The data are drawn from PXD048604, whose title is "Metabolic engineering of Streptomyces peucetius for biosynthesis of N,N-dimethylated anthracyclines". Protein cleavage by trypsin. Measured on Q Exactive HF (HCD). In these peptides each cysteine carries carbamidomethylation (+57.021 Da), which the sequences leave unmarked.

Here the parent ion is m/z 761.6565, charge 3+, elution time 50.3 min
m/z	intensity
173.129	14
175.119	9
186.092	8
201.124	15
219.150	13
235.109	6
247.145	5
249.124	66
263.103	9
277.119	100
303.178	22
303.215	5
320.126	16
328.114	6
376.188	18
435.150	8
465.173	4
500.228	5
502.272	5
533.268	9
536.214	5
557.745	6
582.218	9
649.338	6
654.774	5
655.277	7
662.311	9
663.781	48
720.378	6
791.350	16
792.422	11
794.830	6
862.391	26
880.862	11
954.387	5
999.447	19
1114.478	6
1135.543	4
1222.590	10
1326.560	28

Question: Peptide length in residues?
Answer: Peptide length = 19 residues.

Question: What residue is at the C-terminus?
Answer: R, that is, arginine.

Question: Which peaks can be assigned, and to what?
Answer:
* 175.119 = y1+
* 219.150 = internal-VF-CO
* 235.109 = internal-DF-CO
* 247.145 = internal-VF
* 249.124 = a2+
* 263.103 = internal-DF
* 277.119 = b2+
* 303.178 = y2+
* 320.126 = internal-FGD
* 328.114 = internal-DPD
* 376.188 = b3+
* 435.150 = internal-GDFD
* 465.173 = internal-PDDH
* 500.228 = y8++
* 533.268 = y4+
* 536.214 = internal-PDDHA
* 557.745 = y9++
* 654.774 = y11-H2O++
* 655.277 = y11-H2O++ 13C
* 662.311 = y5+
* 663.781 = y11++
* 791.350 = y6+
* 794.830 = y13++
* 862.391 = y7+
* 880.862 = y15++
* 954.387 = y16++
* 999.447 = y8+
* 1114.478 = y9+
* 1326.560 = y11+

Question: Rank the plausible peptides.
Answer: FEVFGDFDPDDHAEETEQR
How sure: firm

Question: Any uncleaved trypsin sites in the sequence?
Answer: No missed sites.

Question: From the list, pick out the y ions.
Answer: y1, y2, y4, y5, y6, y7, y8, y9, y11, y13, y15 and y16.

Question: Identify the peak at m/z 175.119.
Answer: m/z: 175.119 | Ion: y1+ | Description: the last residue (R), charge 1+

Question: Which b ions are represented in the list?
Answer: b2 and b3.